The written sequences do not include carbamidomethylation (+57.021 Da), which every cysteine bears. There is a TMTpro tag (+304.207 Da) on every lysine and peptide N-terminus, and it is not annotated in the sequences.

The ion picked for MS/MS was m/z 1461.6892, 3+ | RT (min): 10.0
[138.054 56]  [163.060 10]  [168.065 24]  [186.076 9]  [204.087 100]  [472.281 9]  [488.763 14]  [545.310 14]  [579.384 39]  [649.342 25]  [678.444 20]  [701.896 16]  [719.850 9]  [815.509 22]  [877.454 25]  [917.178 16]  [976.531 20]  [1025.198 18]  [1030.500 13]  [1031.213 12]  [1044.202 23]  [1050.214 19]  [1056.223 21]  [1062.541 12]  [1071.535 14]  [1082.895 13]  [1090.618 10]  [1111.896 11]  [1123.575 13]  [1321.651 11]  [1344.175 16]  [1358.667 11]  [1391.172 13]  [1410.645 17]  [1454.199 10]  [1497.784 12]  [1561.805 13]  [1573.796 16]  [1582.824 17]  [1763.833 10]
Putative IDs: unassigned

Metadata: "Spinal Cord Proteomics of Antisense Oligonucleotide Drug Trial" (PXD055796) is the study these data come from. Origin (species): Homo sapiens. Peptides were generated by digestion with trypsin. How were the spectra acquired? On Orbitrap Astral, using HCD.